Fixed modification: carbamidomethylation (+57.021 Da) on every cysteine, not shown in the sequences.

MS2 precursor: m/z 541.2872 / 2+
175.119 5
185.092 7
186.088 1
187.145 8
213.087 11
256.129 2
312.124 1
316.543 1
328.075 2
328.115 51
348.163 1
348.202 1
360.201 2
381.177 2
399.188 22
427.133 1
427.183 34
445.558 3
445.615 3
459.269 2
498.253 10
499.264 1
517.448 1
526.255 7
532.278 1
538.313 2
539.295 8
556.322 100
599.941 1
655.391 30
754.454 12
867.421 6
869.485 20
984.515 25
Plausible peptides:
1. PDDVVPVGQR: 0.99
Modified residues: none
Chemical formula: C46H76N14O16
Monoisotopic mass: 1080.5564 Da
Error: +3.2 ppm
Matched intensity: 90%
Bond coverage: 8 of 9
Protein match: Integral membrane protein 2B (ITM2B, Q9Y287)
Position in protein: 41-50
Taxon: Homo sapiens
Order not fixed by the main ion series: G8-Q9
Peak assignments: 175.119: y1, 185.092: a2, 186.088: internal-GQ, 213.087: b2, 328.115: b3, 360.201: y3, 399.188: a4, 427.183: b4, 459.269: y4, 498.253: a5, 526.255: b5, 532.278: precursor-H2O++, 539.295: y5-NH3, 556.322: y5, 655.391: y6, 754.454: y7, 869.485: y8, 984.515: y9

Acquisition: The sample derives from Homo sapiens. Fragmentation mode: HCD.